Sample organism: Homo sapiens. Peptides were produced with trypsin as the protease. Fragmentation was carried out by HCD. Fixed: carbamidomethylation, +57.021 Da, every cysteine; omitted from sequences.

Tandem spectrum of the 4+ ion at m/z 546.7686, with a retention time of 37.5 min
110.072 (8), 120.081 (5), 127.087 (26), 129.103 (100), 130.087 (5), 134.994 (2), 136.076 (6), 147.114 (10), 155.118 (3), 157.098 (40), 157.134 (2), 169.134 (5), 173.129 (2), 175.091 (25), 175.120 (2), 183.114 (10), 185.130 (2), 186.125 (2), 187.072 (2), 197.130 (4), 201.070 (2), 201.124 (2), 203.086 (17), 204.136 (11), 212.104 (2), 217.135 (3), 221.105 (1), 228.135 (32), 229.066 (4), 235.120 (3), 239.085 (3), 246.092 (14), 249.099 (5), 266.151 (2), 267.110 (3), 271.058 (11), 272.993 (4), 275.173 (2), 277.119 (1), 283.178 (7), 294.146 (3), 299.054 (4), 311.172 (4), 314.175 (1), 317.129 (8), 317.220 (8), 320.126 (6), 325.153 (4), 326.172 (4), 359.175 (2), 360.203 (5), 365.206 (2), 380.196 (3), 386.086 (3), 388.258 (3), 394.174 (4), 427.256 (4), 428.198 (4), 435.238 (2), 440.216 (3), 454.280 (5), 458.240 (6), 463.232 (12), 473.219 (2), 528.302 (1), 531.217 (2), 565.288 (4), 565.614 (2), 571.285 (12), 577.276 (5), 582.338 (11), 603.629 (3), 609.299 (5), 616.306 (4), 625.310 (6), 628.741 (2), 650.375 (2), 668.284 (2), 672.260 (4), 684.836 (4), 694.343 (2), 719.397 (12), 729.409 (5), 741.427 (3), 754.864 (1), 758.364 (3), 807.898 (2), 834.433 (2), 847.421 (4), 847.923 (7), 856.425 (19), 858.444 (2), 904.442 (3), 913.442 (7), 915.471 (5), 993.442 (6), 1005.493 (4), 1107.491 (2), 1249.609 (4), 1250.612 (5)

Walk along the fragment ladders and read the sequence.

The neutral mass is 2183.045 Da for the 4+ precursor at m/z 546.7686.

Stepping through the y ions from the C-terminus, beginning from water plus a proton (19.018):
y1 147.114: +128.096 = K
y2 204.136: +57.022 = G
y3 317.220: +113.084 = L/I
y4 454.280: +137.060 = H
y5 582.338: +128.058 = Q
y6 719.397: +137.059 = H
y7 834.433: +115.036 = a gap consistent with D
y? 1005.493: +171.060 = tentatively G + N, order unknown
y? 1249.609: +244.116 = tentatively F + P, or L/I + M, order unknown
Last y -> MH+ (whole peptide): 934.44 = an unassigned stretch

Beginning at a proton (1.007), read the b ions from the N-terminus:
b? 157.098: +156.091 = tentatively R, or G + V, order unknown
b? 228.135: +71.037 = A
b? 359.175: +131.040 = M
b? 473.219: +114.044 = N

Given the precursor mass, the b ion at 473.219 and the y ion at 1249.609 break bonds that are 462.23 apart: an unassigned stretch

From these steps alone: <156.091>AMN<462.23><244.116><171.060><115.036>HQHLGK. Leu and Ile weigh the same, so both are written L.

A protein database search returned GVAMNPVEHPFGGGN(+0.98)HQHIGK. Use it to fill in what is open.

156.091 = GV (calculated 156.090)
462.23 = PVEH (calculated 462.223)
244.116 = PF (calculated 244.121)
171.060 = GGG (calculated 171.064)
115.036 = N(+0.98) (calculated 115.027)
The whole peptide comes to 2183.033 Da, against 2183.045 measured.

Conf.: confident, 99%
Peak identities: imm H 110.072, imm F 120.081, a2 129.103, y1-17 130.087, y1 147.114, b2 157.098, internal PV-28 169.134, internal AM-28 175.091, y2-18 186.125, internal PV 197.130, internal AM 203.086, y2 204.136, internal NP 212.104, b3 228.135, internal HP 235.120, internal MN 246.092, internal EH-18 249.099, internal EH 267.110, internal NPV 311.172, internal AMN 317.129, y3 317.220, internal PVE 326.172, b4 359.175, y6^2 360.203, internal NPVE 440.216, y4 454.280, internal PVEH 463.232, b5 473.219, y16^3 571.285, y5 582.338, y17^3 609.299, y12^2 625.310, y6 719.397, y14^2 758.364, y15^2 807.898, y7 834.433, y16-18^2 847.421, y16-18^2 13C 847.923, y16^2 856.425, y17-18^2 904.442, y17^2 913.442, y10 1005.493, y12 1249.609, y12 13C 1250.612